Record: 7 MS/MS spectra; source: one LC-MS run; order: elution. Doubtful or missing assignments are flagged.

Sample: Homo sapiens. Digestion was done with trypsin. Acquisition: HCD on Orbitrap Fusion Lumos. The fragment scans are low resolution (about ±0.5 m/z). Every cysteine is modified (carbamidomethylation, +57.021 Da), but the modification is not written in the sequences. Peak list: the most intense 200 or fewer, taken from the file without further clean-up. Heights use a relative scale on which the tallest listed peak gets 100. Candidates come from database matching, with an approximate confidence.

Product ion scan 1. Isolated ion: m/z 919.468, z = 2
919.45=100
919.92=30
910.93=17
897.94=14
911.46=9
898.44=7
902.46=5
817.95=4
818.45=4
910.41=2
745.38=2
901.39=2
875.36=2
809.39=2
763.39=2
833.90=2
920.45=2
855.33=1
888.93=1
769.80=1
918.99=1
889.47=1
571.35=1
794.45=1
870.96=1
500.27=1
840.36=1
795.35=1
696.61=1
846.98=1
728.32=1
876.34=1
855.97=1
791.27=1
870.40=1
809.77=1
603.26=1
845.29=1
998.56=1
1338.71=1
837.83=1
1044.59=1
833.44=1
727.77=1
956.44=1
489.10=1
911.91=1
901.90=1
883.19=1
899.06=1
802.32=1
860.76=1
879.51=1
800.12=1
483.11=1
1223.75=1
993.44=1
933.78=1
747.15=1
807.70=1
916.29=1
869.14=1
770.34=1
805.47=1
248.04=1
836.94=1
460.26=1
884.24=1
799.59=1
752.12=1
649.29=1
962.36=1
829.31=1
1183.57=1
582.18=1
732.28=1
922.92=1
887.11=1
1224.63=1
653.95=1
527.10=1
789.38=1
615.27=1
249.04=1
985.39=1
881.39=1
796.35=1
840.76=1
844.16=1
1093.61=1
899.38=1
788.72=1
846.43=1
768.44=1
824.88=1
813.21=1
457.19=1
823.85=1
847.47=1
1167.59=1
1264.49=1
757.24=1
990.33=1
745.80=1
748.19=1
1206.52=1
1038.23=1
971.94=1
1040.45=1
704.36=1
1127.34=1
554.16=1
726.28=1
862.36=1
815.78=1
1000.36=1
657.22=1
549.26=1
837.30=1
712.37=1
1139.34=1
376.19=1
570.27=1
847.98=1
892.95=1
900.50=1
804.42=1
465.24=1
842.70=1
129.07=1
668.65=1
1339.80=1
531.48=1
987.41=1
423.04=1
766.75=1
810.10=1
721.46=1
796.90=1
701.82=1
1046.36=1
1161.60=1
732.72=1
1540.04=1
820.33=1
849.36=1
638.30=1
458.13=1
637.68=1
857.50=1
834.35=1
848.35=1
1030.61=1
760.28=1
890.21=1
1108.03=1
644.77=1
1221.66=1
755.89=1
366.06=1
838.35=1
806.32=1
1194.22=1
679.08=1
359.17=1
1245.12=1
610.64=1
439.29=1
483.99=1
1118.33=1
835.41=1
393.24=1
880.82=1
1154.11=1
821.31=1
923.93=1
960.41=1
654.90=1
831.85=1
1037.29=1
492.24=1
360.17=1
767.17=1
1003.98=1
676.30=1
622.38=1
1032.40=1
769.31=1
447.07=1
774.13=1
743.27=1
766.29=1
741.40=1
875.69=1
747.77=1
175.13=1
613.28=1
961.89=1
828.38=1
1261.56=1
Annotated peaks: b4-NH3 483.11, y7 615.27, b8 728.32, b19²⁺ 817.95, y20²⁺ 833.90, y10 840.36, p-H2O²⁺ 910.93, b11 998.56, y13-NH3 1093.61, b14 1223.75, b14 isotope 1224.63, y17 1338.71, y17 isotope 1339.80
Call: K[Carbamyl]KAEGGGGGGRPGAPAAGDGK
Estimated probability: 80%
Next best: -

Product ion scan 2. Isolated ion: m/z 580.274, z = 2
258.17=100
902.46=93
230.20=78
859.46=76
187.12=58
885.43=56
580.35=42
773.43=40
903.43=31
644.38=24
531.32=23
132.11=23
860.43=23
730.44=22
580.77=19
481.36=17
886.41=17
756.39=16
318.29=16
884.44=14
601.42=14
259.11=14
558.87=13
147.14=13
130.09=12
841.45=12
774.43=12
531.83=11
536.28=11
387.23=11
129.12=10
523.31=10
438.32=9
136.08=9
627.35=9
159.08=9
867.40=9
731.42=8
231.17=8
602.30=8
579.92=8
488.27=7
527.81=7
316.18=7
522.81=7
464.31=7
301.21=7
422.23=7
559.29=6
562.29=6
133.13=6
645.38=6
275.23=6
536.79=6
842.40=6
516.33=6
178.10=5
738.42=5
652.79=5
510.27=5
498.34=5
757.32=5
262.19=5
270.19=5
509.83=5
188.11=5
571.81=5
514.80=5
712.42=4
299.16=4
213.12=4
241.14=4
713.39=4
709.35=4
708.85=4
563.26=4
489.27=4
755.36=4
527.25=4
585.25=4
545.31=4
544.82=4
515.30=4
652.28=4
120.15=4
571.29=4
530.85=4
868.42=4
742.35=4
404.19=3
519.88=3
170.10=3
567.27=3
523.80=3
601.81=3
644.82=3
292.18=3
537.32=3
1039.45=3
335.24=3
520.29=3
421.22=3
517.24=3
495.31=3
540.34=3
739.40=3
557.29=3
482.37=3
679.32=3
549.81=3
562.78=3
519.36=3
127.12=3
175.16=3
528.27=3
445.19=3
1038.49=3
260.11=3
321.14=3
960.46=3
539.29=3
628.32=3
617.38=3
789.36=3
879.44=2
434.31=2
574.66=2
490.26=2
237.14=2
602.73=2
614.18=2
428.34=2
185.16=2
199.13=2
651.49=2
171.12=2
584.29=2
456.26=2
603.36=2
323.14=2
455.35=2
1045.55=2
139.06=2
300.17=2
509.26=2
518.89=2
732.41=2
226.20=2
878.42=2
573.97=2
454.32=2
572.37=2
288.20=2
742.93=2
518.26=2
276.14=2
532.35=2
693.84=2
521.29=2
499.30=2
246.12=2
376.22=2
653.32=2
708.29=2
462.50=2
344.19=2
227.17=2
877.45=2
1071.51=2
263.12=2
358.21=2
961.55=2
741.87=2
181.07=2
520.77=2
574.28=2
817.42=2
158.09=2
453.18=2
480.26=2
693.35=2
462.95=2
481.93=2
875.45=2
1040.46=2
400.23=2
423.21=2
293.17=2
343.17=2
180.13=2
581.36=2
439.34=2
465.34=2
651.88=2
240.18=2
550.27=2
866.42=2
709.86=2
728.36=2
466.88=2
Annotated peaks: y1-H2O 129.12, y1-NH3 130.09, immonium Y 136.08, y1 147.14, immonium W 159.08, a2 230.20, b2 258.17, y2-NH3 301.21, y2 318.29, b3 387.23, y3-NH3 464.31, y3-NH3 isotope 465.34, y3 481.36, b4 516.33, y4-NH3 627.35, y4-NH3 isotope 628.32, y4 644.38, b5 679.32, y5-NH3 756.39, y5-NH3 isotope 757.32, y5 773.43, y5 isotope 774.43, y6-H2O 884.44, y6-NH3 885.43, y6-NH3 isotope 886.41, y6 902.46, y6 isotope 903.43
Call: AWEEYYK[Carbamyl]K
Estimated probability: 90%
Next best: -
Matched intensity: 41%

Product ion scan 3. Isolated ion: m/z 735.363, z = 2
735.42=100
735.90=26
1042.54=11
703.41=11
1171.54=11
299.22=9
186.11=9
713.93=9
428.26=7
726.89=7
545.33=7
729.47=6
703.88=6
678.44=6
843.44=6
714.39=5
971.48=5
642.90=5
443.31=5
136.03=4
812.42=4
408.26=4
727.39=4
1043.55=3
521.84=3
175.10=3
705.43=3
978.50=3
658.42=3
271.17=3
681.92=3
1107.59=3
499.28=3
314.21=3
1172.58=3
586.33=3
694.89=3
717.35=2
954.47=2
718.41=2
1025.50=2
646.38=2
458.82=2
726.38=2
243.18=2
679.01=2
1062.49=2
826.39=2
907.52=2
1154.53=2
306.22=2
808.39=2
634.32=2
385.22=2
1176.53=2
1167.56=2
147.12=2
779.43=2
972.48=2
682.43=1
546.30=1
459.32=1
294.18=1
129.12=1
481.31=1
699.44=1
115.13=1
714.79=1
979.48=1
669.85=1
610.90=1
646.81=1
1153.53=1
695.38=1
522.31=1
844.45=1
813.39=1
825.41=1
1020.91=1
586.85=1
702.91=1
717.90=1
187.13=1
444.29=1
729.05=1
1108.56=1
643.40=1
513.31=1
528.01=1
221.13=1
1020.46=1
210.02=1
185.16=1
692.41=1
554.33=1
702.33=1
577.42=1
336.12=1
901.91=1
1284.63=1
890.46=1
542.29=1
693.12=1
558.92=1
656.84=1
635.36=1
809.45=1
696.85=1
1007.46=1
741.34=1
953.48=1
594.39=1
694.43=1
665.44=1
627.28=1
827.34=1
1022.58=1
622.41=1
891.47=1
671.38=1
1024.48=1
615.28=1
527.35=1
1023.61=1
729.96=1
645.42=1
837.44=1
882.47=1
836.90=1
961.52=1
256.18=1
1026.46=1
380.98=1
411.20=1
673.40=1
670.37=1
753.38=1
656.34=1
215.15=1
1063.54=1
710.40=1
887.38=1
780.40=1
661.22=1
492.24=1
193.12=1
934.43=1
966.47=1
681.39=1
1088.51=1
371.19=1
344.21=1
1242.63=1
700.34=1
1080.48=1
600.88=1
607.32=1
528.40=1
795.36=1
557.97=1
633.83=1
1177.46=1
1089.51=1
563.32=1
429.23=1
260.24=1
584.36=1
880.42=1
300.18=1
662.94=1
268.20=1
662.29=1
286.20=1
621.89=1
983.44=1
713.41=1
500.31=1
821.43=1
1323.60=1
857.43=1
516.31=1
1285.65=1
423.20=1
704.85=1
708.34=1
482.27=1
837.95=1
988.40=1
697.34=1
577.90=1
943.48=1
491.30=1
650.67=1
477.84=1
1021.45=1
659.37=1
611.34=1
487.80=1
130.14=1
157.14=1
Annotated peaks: b1 115.13, y1-H2O 129.12, y1 147.12, b2 186.11, a3 271.17, y2 294.18, b3 299.22, y3 408.26, b4 428.26, b4 isotope 429.23, b5-H2O 481.31, b5 499.28, b5 isotope 500.31, y9²⁺ 521.84, y4 545.33, y4 isotope 546.30, y10²⁺ 586.33, b6 627.28, y11²⁺ 642.90, y5 658.42, y5 isotope 659.37, y12²⁺ 678.44, a7 713.41, p-H2O²⁺ 726.38, y6 729.47, b7 741.34, b8-NH3 795.36, b8 812.42, b8 isotope 813.39, y7-NH3 826.39, y7-NH3 isotope 827.34, y7 843.44, y7 isotope 844.45, b9-H2O 907.52, y8-NH3 954.47, y8 971.48, y8 isotope 972.48, y9-NH3 1025.50, y9-NH3 isotope 1026.46, y9 1042.54, y9 isotope 1043.55, b10 1062.49, b10 isotope 1063.54, y10-H2O 1153.53, y10-NH3 1154.53, y10 1171.54, y10 isotope 1172.58, b11 1176.53, b11 isotope 1177.46, y11 1284.63, y11 isotope 1285.65, b12 1323.60
Call: [Carbamyl]-AALEAQNALHNM[Oxidation]K
Estimated probability: 90%
Next best: -
Matched intensity: 32%
Taxon: Homo sapiens

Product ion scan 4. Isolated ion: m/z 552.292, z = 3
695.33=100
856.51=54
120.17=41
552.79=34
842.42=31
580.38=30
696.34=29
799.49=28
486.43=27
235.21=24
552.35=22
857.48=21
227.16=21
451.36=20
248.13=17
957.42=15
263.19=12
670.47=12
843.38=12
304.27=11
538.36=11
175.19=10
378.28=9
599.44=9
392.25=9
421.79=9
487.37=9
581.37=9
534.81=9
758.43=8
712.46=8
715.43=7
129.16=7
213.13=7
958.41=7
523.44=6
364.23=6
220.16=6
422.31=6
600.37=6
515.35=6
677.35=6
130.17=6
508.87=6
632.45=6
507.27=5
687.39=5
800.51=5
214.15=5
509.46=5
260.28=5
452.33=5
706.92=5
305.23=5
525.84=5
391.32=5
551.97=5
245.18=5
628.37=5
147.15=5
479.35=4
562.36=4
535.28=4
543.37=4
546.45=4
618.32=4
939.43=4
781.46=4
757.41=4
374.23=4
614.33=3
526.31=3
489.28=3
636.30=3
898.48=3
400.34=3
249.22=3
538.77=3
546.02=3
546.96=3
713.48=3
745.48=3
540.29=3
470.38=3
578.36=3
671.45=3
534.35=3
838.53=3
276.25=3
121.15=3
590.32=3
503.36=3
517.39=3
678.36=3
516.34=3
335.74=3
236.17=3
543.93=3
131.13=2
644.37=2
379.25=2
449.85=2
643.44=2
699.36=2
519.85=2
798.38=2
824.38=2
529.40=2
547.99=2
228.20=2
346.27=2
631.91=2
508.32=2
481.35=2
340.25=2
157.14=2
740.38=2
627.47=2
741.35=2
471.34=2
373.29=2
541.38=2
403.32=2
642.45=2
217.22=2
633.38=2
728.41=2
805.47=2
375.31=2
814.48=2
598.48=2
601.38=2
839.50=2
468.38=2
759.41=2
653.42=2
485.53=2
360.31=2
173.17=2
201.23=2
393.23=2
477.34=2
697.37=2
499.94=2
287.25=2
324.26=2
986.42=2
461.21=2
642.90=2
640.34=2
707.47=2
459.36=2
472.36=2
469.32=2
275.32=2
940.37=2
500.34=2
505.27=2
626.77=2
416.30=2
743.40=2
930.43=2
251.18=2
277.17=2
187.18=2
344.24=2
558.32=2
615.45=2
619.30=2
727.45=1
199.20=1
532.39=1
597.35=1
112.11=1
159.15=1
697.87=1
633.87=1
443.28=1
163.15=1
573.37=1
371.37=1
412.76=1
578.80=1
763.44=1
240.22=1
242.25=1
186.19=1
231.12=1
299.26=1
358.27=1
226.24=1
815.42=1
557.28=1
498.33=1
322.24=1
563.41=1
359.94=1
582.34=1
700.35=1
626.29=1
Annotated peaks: no ion series assigned
Call: none found

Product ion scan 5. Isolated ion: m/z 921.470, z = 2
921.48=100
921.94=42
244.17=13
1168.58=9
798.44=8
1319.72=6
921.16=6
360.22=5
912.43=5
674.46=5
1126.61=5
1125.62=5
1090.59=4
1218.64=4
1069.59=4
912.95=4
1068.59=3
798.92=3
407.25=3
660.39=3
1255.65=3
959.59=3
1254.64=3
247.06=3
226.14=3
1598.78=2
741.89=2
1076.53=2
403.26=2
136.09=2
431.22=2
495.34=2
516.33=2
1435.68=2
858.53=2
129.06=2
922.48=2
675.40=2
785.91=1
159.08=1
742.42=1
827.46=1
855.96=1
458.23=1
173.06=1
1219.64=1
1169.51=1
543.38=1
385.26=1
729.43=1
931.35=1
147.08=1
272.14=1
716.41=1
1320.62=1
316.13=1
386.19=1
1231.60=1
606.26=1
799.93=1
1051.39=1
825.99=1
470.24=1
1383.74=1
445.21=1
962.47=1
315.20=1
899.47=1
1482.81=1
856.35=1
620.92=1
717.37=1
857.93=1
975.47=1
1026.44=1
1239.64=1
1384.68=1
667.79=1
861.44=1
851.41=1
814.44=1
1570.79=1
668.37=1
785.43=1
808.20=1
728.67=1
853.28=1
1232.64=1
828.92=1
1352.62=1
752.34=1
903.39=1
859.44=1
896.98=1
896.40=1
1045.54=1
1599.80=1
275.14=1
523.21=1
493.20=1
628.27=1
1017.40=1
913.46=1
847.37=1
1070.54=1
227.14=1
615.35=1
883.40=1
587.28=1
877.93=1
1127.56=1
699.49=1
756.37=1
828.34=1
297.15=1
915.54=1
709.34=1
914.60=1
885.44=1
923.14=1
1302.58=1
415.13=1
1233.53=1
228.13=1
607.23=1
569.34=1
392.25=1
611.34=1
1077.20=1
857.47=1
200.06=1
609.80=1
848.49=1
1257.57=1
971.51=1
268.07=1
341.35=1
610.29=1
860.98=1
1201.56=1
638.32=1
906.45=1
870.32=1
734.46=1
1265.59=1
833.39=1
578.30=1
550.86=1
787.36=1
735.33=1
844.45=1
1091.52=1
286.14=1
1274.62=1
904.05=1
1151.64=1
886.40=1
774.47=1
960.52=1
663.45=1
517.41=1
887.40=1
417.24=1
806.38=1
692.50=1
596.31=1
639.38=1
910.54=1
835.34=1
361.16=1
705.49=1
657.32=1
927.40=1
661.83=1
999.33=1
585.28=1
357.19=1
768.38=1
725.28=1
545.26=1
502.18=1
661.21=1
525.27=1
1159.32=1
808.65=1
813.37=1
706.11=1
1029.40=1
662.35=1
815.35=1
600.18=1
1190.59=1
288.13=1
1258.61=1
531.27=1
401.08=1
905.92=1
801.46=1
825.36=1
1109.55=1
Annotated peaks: no ion series assigned
Call: none found

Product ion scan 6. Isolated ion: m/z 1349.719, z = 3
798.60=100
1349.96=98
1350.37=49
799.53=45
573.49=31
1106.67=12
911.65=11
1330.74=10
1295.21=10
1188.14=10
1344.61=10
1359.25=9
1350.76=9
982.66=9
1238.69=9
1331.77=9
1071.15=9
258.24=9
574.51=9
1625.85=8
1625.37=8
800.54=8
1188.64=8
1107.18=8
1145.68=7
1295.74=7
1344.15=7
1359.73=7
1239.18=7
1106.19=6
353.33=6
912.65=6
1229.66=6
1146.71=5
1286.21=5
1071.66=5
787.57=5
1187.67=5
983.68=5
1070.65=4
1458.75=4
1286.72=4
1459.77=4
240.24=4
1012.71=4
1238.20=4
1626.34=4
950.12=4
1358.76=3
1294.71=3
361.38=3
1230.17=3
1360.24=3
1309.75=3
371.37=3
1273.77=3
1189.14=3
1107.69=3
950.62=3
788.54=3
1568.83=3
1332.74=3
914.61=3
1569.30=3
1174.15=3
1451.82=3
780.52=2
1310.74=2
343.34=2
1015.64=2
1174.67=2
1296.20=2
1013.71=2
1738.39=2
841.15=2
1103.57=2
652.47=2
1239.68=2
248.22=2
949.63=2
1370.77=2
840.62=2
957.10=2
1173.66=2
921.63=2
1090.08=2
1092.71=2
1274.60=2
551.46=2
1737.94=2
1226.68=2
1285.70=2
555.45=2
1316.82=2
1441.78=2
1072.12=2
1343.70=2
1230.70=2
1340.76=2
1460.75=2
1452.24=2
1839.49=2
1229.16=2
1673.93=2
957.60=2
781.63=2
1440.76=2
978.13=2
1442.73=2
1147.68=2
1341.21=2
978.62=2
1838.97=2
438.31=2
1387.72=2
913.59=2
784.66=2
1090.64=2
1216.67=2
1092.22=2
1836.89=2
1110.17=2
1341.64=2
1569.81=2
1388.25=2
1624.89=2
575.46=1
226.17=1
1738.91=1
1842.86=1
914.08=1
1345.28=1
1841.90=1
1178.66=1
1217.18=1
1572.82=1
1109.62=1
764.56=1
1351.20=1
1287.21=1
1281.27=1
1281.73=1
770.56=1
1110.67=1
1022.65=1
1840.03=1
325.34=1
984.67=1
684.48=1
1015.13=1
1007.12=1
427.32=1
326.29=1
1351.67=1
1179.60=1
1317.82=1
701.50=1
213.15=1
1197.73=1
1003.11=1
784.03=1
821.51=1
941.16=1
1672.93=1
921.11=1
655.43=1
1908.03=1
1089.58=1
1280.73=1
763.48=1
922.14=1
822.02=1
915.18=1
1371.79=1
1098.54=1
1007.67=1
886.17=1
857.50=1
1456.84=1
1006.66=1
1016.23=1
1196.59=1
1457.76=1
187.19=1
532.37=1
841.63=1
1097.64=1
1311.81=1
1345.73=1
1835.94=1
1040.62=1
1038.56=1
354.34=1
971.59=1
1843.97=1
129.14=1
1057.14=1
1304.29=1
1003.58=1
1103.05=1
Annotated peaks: b3-H2O 240.24, y2 248.22, b3 258.24, b4-H2O 353.33, b4-H2O isotope 354.34, y3 361.38, b4 371.37, y5 573.49, y5 isotope 574.51, y7-H2O 780.52, b7 787.57, b7 isotope 788.54, y7 798.60, y7 isotope 799.53, b16²⁺ 840.62, y8 911.65, y8 isotope 912.65, b18²⁺ 949.63, y9 982.66, y9 isotope 983.68, b9 1012.71, b9 isotope 1013.71, b21²⁺ 1070.65, b10-NH3 1092.71, b22²⁺ 1106.19, y10 1145.68, y10 isotope 1146.71, b24²⁺ 1238.20, y11 1273.77, y11 isotope 1274.60, y12 1330.74, y12 isotope 1331.77, b26²⁺ 1358.76, b13 1370.77, b13 isotope 1371.79, y13 1458.75, y13 isotope 1459.77
Call: GVTIPYRPKPSSSPVIFAGGQAYTIQGQYAIPQPDLTK via the M+1 peak
Estimated probability: 30%
Next best: GVTIPYRPKPSSSPVIFAGGQ[Deamidated]AYTIQGQYAIPQPDLTK (15%); GVTIPYRPKPSSSPVIFAGGQAYTIQ[Deamidated]GQYAIPQPDLTK (15%); GVTIPYRPKPSSSPVIFAGGQAYTIQGQ[Deamidated]YAIPQPDLTK (15%)

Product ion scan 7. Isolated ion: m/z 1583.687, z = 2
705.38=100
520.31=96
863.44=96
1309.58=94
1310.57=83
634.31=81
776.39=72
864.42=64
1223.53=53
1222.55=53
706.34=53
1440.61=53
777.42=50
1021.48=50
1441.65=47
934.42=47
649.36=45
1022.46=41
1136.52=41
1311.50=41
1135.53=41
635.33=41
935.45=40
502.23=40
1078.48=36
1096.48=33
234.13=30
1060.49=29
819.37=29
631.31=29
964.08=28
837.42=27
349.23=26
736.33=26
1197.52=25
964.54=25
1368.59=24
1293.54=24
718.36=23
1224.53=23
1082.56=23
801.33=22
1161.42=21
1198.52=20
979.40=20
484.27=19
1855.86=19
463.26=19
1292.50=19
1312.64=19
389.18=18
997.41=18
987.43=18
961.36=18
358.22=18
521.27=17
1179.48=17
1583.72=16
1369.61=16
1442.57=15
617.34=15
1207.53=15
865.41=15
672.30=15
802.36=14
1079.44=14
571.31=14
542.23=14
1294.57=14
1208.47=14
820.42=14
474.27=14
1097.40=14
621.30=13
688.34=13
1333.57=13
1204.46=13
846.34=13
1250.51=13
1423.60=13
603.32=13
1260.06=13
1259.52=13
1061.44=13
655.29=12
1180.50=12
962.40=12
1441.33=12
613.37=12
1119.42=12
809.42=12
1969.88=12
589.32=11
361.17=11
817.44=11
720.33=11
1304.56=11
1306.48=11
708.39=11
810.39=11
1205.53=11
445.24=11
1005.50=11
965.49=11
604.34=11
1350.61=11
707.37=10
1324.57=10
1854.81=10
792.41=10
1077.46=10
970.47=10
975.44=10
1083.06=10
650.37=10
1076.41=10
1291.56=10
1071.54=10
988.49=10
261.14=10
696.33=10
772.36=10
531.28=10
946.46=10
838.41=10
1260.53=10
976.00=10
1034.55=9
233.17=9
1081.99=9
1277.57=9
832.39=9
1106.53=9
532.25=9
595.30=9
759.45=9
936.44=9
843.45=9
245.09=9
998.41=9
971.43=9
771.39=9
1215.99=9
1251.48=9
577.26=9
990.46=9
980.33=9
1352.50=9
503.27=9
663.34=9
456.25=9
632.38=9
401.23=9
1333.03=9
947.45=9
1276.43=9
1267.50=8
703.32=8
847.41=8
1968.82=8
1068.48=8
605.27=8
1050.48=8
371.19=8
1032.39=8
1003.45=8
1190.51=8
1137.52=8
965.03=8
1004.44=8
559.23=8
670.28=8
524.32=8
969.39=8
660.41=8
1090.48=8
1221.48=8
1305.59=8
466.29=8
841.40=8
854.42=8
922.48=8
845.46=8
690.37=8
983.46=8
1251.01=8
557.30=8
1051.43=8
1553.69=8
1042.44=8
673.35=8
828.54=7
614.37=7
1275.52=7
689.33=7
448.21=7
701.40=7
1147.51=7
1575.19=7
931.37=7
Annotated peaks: y2 234.13, y3 349.23, a4 361.17, b4-H2O 371.19, b4 389.18, y4-H2O 445.24, y4 463.26, a5 474.27, b5-H2O 484.27, b5 502.23, y5 520.31, y5 isotope 521.27, y6-H2O 617.34, a6 621.30, b6-H2O 631.31, b6-H2O isotope 632.38, y6 635.33, b6 649.36, b6 isotope 650.37, y7-H2O 688.34, a7 708.39, b7-H2O 718.36, b7 736.33, y8 777.42, a8 809.42, b8-H2O 819.37, b8-H2O isotope 820.42, b8 837.42, b8 isotope 838.41, y9 864.42, y9 isotope 865.41, y10 935.45, y10 isotope 936.44, a9 969.39, b9-H2O 979.40, b9-H2O isotope 980.33, b9 997.41, b9 isotope 998.41, a10 1068.48, b10-H2O 1078.48, b10-H2O isotope 1079.44, b10 1096.48, b10 isotope 1097.40, y12 1136.52, y12 isotope 1137.52, b11-H2O 1179.48, b11-H2O isotope 1180.50, b11 1197.52, b11 isotope 1198.52, y13 1223.53, y13 isotope 1224.53, b12-H2O or y14-NH3 1293.54, b13-H2O 1350.61, b13 1368.59, b13 isotope 1369.61, y15-H2O 1423.60, y15 1441.65, y15 isotope 1442.57, y19 1855.86, y20 1969.88
Call: GSDELFSTCVTNGPFIMSSNSASAAN[Deamidated]GNDSK
Estimated probability: 80%
Next best: GSDELFSTCVTNGPFIMSSN[Deamidated]SASAANGNDSK (10%)
Taxon: Homo sapiens